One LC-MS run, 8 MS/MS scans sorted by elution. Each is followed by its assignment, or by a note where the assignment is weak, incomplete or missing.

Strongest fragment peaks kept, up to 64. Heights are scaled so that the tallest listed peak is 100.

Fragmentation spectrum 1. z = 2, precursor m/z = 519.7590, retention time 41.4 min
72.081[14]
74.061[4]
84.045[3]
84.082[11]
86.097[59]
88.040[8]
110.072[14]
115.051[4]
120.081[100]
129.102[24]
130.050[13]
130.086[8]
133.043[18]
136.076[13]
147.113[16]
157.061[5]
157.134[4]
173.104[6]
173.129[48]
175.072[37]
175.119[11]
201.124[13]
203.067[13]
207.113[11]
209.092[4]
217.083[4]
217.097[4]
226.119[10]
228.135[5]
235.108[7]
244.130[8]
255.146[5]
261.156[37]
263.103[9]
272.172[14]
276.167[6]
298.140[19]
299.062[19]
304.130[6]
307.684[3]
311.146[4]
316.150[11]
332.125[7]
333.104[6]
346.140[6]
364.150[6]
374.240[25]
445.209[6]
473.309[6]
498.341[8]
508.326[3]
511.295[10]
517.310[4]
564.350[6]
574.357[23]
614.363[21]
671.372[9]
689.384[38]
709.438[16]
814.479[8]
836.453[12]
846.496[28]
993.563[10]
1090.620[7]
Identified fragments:
* 147.113 = y1 +K
* 261.156 = y2 +N
* 374.240 = y3 +I
* 473.309 = y4 +V
* 574.357 = y5 +T
* 689.384 = y6 +D
* 836.453 = y7 +F
* 203.067 = b2 +DS
* 129.102 = y1-H2O
* 130.086 = y1-NH3
* 244.130 = y2-NH3
* 671.372 = y6-H2O
* 332.125 = b3-H2O
* 88.040 = a1
* 175.072 = a2
* 173.129 = internal-TV-CO
* 201.124 = internal-TV
* 207.113 = internal-SF-CO
* 217.083 = internal-DT
* 217.097 = internal-SF-H2O
* 228.135 = internal-IN
* 235.108 = internal-SF
* 263.103 = internal-FD
* 298.140 = internal-DTV-H2O
* 316.150 = internal-DTV
* 346.140 = internal-FDT-H2O
* 364.150 = internal-FDT
* 72.081 = imm V
* 74.061 = imm T
* 84.082 = imm K-NH3
* 86.097 = imm L/I
* 120.081 = imm F
Best match: DSFDTVINK
Assignment confidence: 0.99
Elemental formula: C45H71N11O17
Protein match: Penicillin-binding protein 2 (mrdA, A0A0B7GRU3)

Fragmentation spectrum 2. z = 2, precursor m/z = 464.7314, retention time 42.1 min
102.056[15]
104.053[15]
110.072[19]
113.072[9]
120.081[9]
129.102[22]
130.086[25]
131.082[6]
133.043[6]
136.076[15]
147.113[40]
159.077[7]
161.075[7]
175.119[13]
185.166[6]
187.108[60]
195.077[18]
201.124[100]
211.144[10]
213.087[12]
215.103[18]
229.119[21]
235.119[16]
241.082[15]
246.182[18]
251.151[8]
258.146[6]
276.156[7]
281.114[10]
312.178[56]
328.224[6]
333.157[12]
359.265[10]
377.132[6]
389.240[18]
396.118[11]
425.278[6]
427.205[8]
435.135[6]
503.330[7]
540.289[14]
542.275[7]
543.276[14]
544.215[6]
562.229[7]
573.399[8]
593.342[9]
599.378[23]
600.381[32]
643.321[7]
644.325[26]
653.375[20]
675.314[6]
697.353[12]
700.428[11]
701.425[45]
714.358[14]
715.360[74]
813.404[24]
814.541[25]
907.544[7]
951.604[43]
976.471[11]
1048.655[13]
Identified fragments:
* 175.119 = y1 +R
* 542.275 = y4 +GYF
* 643.321 = y5 +T
* 714.358 = y6 +A
* 215.103 = b2 +DV
* 187.108 = a2
* 258.146 = a3
* 120.081 = imm F
* 136.076 = imm Y
Best match: DVATGYFR
Assignment confidence: 0.90
Elemental formula: C42H61N11O13
Protein match: Large ribosomal subunit protein bL9 (rplI, A0A0B7GV99)
Probable co-eluting peptide: TGMEYC[+57.0215]LLDHR, charge 3, m/z 465.55; its peaks: b2 159.077, y2 312.178, y3 427.205, y4 540.289, y5 653.375, y6 813.404, y7 976.471

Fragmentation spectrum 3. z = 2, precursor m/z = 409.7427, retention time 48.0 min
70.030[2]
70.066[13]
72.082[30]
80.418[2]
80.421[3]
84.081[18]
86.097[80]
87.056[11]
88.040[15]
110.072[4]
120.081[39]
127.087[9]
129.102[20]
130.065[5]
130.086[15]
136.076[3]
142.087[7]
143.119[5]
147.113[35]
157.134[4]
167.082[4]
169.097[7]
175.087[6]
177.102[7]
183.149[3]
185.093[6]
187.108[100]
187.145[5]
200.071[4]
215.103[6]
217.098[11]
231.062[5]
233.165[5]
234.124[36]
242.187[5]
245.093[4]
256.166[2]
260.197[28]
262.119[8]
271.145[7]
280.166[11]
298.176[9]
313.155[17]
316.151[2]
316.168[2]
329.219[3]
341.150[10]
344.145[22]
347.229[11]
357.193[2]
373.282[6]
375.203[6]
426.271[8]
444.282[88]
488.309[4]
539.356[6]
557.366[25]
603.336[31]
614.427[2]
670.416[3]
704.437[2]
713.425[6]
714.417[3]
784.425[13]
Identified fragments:
* 147.113 = y1 +K
* 260.197 = y2 +L
* 347.229 = y3 +S
* 444.282 = y4 +P
* 557.366 = y5 +L
* 704.437 = y6 +F
* 262.119 = b2 +NF
* 375.203 = b3 +L
* 129.102 = y1-H2O
* 130.086 = y1-NH3
* 242.187 = y2-H2O
* 329.219 = y3-H2O
* 426.271 = y4-H2O
* 539.356 = y5-H2O
* 245.093 = b2-NH3
* 357.193 = b3-H2O
* 87.056 = a1
* 234.124 = a2
* 167.082 = internal-PS-H2O
* 185.093 = internal-PS
* 280.166 = internal-LPS-H2O
* 298.176 = internal-LPS
* 70.066 = imm P
* 84.081 = imm K-NH3
* 86.097 = imm L/I
* 120.081 = imm F
Best match: NFLPSLK
Assignment confidence: 0.99
Elemental formula: C39H63N9O10
Protein match: Uncharacterized protein (FUT82_10835, A0A0B7GUN6)

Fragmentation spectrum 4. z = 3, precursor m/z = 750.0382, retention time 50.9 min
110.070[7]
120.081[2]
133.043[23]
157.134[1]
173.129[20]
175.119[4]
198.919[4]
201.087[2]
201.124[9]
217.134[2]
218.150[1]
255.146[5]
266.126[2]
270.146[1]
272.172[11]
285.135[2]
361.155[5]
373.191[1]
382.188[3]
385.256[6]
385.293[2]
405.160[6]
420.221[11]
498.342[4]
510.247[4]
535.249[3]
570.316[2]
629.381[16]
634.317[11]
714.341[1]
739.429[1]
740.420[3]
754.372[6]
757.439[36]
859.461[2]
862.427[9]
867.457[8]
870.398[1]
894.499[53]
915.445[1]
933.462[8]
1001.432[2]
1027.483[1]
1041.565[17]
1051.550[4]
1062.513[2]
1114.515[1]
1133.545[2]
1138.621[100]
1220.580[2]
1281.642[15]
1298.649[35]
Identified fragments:
* 175.119 = y1 +R
* 420.221 = y4 +SGT
* 535.249 = y5 +D
* 634.317 = y6 +V
* 862.427 = y8 +ID
* 933.462 = y9 +A
* 1062.513 = y10 +E
* 1133.545 = y11 +A
* 1220.580 = y12 +S
* 201.124 = b2 +LS
* 915.445 = b8
* 173.129 = a2
Best match: LSLDEDKNLSAEAIDVDSGTR
Assignment confidence: 0.99
Elemental formula: C92H154N26O39
Protein match: Hsp70 family protein (FUT82_10925, A0A0B7GT10)
Probable co-eluting peptide: SIC[+57.0215]PFHQMLLPR, charge 2, m/z 749.89; its peaks: y2 272.172, b3 361.155, y3 385.256, y4 498.342, y5 629.381, y6 757.439, b7 870.398, y7 894.499, b8 1001.432, y8 1041.565, b9 1114.515, y9 1138.621, y10 1298.649

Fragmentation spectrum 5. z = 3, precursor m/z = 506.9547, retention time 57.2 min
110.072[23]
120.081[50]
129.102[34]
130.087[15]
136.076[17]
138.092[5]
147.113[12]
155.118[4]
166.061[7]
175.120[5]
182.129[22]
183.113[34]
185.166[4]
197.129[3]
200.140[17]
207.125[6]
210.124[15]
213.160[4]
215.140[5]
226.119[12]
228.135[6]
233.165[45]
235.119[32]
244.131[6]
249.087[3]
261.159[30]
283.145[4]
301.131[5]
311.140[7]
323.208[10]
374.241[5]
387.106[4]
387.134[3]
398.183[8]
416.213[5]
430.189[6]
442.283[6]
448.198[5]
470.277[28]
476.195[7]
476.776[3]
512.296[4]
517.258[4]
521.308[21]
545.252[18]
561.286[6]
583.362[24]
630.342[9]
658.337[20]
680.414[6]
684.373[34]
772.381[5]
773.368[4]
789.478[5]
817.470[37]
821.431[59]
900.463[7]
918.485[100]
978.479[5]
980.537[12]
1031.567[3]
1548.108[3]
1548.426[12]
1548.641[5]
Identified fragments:
* 147.113 = y1 +K
* 261.159 = y2 +N
* 374.241 = y3 +I
* 521.308 = y4 +F
* 684.373 = y5 +Y
* 821.431 = y6 +H
* 918.485 = y7 +P
* 1031.567 = y8 +I
* 228.135 = b2 +QV
* 129.102 = y1-H2O
* 130.087 = y1-NH3
* 244.131 = y2-NH3
* 210.124 = b2-H2O
* 323.208 = b3-H2O
* 470.277 = b4-H2O
* 583.362 = b5-H2O
* 680.414 = b6-H2O
* 817.470 = b7-H2O
* 980.537 = b8-H2O
* 200.140 = a2
* 185.166 = internal-VI-CO
* 207.125 = internal-PH-CO
* 213.160 = internal-VI
* 235.119 = internal-PH
* 283.145 = internal-YF-CO
* 301.131 = internal-HY
* 311.140 = internal-YF
* 398.183 = internal-PHY
* 448.198 = internal-HYF
* 545.252 = internal-PHYF
* 561.286 = internal-HYFI
* 658.337 = internal-PHYFI
* 772.381 = internal-PHYFIN
* 110.072 = imm H
* 120.081 = imm F
* 136.076 = imm Y
Best match: QVIFIPHYFINK
Assignment confidence: 0.99
Elemental formula: C76H111N17O16
Protein match: Uncharacterized protein (FUT82_06750, A0A0B7GW28)

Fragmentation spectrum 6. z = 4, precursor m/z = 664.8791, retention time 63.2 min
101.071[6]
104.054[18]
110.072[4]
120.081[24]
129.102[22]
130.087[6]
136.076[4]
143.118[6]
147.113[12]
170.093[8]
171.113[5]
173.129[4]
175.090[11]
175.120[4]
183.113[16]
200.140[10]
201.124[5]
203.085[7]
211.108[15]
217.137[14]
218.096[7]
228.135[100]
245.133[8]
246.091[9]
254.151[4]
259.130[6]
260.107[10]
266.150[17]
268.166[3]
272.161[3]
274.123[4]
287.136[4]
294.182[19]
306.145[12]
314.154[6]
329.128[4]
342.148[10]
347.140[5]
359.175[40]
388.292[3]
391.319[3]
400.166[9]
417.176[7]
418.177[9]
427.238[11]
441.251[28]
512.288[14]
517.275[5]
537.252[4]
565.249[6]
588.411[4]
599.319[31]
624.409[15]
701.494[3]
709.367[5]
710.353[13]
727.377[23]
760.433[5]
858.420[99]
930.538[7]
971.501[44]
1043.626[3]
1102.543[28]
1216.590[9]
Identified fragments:
* 147.113 = y1 +K
* 388.292 = y3 +LK
* 588.411 = y5 +SI
* 701.494 = y6 +I
* 203.085 = b2 +MA
* 274.123 = b3 +A
* 129.102 = y1-H2O
* 130.087 = y1-NH3
* 175.090 = a2
* 101.071 = imm Q
* 104.054 = imm M
Best match: MAATVAQKPGLMGQTAVQTAISILKK
Assignment confidence: 0.60
Probable co-eluting peptide: INMIMQSAFFK, charge 2, m/z 665.34; its peaks: b2 228.135, y2 294.182, b3 359.175, y3 441.251, y4 512.288, y5 599.319, y6 727.377, y7 858.420, y8 971.501, y9 1102.543, y10 1216.590

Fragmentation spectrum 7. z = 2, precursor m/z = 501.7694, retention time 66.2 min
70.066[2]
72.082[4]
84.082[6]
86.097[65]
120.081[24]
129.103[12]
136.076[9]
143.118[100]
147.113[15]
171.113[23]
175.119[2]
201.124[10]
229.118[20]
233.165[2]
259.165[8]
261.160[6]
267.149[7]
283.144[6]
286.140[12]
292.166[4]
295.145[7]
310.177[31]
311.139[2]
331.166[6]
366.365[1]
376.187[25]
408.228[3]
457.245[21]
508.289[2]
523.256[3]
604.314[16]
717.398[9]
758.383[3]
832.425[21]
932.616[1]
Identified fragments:
* 147.113 = y1 +K
* 310.177 = y2 +Y
* 457.245 = y3 +F
* 604.314 = y4 +F
* 717.398 = y5 +L
* 832.425 = y6 +D
* 171.113 = b2 +GL
* 286.140 = b3 +D
* 129.103 = y1-H2O
* 292.166 = y2-H2O
* 143.118 = a2
* 201.124 = internal-LD-CO
* 229.118 = internal-LD
* 233.165 = internal-LF-CO
* 261.160 = internal-LF
* 267.149 = internal-FF-CO
* 283.144 = internal-FY-CO
* 295.145 = internal-FF
* 311.139 = internal-FY
* 376.187 = internal-DLF
* 408.228 = internal-LFF
* 523.256 = internal-DLFF
* 84.082 = imm K-NH3
* 86.097 = imm L/I
* 120.081 = imm F
* 136.076 = imm Y
Best match: GLDLFFYK
Assignment confidence: 0.99
Elemental formula: C51H71N9O12
Protein match: TraB/GumN family protein (FUT82_10510, A0A0B7GUG8)

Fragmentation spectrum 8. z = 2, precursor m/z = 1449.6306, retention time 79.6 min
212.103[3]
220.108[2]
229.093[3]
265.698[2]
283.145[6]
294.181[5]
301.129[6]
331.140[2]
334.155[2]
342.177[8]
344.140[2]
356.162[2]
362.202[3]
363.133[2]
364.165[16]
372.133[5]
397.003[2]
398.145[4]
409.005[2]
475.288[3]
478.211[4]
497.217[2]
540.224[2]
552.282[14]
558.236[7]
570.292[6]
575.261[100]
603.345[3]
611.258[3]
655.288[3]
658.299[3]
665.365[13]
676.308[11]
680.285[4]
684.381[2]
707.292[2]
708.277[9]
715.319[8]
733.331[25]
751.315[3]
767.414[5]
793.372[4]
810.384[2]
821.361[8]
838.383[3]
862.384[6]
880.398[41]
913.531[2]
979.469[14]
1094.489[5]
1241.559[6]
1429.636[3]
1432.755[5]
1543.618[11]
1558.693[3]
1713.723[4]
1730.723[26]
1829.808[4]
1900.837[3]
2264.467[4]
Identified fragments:
* 364.165 = y3 +C[+57.0215]GK
* 478.211 = y4 +N
* 575.261 = y5 +P
* 676.308 = y6 +T
* 733.331 = y7 +G
* 880.398 = y8 +F
* 979.469 = y9 +V
* 1094.489 = y10 +D
* 1241.559 = y11 +F
* 1429.636 = y13 +ST
* 715.319 = y13²⁺
* 1558.693 = y14 +E
* 1730.723 = y16 +GD
* 1829.808 = y17 +V
* 1900.837 = y18 +A
* 497.217 = b3 +YFW
* 611.258 = b4 +N
* 838.383 = b6 +NL
* 558.236 = y5-NH3
* 658.299 = y6-H2O
* 862.384 = y8-H2O
* 1713.723 = y16-NH3
* 707.292 = b5-H2O
* 708.277 = b5-NH3
* 821.361 = b6-NH3
* 283.145 = a2
* 212.103 = internal-PN
* 229.093 = internal-NN
* 301.129 = internal-WN
* 334.155 = internal-FW
* 342.177 = internal-NNL
* 372.133 = internal-PNC[+57.0215]
Best match: YFWNNLC[+57.0215]AVGDESTFDVFGTPNC[+57.0215]GK
Assignment confidence: 0.99
Elemental formula: C129H180N32O41S2
Protein match: TldD/PmbA family protein (FUT82_12645, A0A0B7GX77)

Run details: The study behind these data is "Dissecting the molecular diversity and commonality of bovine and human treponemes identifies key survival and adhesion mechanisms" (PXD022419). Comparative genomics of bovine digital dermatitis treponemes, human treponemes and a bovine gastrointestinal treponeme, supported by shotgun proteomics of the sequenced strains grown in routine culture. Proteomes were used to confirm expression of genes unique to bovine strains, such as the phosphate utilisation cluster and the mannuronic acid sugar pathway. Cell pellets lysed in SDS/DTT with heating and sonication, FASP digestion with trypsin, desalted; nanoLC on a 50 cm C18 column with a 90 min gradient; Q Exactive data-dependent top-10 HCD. Peptides were generated by digestion with trypsin. Data were collected on Q Exactive.